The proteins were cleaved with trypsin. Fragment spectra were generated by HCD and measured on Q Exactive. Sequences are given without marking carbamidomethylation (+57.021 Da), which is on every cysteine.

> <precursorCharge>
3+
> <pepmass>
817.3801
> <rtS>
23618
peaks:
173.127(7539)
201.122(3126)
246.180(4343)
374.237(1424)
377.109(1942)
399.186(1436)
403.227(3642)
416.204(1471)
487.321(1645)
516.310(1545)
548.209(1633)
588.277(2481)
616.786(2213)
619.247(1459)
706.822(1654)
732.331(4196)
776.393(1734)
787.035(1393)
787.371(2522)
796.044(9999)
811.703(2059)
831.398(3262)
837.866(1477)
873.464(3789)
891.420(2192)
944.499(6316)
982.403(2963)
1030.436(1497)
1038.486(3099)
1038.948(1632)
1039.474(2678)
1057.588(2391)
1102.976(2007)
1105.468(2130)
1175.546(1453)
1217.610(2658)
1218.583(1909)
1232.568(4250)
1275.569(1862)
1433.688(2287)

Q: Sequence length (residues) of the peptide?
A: 20 residues long.

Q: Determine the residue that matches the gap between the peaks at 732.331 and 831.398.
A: Observed 99.067, residue mass 99.068, matched to valine (V).

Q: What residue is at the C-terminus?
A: Lysine, written K.

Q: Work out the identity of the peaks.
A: 246.180 is y2; 374.237 is y3; 416.204 is b7(2+); 487.321 is y4; 548.209 is b4; 588.277 is y9(2+); 616.786 is y10(2+); 619.247 is b5; 706.822 is b12(2+); 732.331 is b6; 776.393 is y6; 796.044 is p-CH4SO(3+); 811.703 is p-NH3(3+); 831.398 is b7; 837.866 is b14(2+); 891.420 is y7; 982.403 is b16(2+); 1030.436 is b17-NH3(2+); 1038.486 is y8; 1038.948 is b17(2+); 1102.976 is b18(2+); 1105.468 is b9; 1175.546 is y9; 1232.568 is y10; 1275.569 is b11

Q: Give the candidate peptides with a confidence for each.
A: M(+15.99)REDAIVCNIGHFDCELQVK (99%)
Probably co-isolated: SISECLADELINAAK/2 at m/z 817.41, with 201.122 is b2; 403.227 is y4; 516.310 is y5; 873.464 is y8; 944.499 is y9; 1057.588 is y10; 1217.610 is y11; 1433.688 is y13